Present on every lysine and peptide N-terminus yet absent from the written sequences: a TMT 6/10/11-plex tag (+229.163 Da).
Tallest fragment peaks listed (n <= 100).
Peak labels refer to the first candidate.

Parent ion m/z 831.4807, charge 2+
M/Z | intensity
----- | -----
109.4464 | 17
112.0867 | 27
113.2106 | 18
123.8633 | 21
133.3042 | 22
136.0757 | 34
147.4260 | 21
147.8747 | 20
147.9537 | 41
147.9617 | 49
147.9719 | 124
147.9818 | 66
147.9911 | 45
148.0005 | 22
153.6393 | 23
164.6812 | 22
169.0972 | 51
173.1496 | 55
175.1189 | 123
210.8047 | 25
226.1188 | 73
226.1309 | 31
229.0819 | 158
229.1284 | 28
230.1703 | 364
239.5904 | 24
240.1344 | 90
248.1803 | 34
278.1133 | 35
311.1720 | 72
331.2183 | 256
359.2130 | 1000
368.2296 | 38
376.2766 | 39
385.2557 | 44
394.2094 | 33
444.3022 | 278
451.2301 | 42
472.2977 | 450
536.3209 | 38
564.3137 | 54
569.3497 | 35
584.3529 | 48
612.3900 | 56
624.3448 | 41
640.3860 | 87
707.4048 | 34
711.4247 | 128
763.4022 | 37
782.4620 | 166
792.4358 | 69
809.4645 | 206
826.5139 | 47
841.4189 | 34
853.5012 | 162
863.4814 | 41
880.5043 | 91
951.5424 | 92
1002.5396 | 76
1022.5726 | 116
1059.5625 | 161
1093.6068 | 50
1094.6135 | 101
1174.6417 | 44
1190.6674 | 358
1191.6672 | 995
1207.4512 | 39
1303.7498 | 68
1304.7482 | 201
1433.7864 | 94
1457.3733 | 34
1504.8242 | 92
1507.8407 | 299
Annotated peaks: y1 +R = 175.1189; y6 = 584.3529; y9 +PAG = 809.4645; y10 +A = 880.5043; y11 +A = 951.5424; y12 +A = 1022.5726; y13 +A = 1093.6068; y14 +P = 1190.6674; y15 +L = 1303.7498; b1 +E = 359.2130; b2 +L = 472.2977; b3 +P = 569.3497; b4 +A = 640.3860; b5 +A = 711.4247; b6 +A = 782.4620; b7 +A = 853.5012; y2-17 = 229.1284; y7-17 = 624.3448; y9-17 = 792.4358; y10-17 = 863.4814; a1 = 331.2183; a2 = 444.3022; a4 = 612.3900; int(PA) = 169.0972; int(PAG) = 226.1188; int(PAA) = 240.1344; int(PAAA) = 311.1720; int(PAGPA) = 394.2094; int(PAGPAG) = 451.2301; R-17 immonium = 112.0867; whole tag = 230.1703
Candidates:
  ELPAAAAPAGPAGLAR, probability 0.99
Precursor mass error: +0.3 ppm | Share of listed intensity explained: 58% | Cleavages seen: 9 of 15 | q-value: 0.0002 | Species: Canis lupus

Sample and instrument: organism=Canis lupus familiaris. Conditions of this sample: strain: MDCK-II. Protease used: trypsin. Run on Orbitrap Fusion Lumos.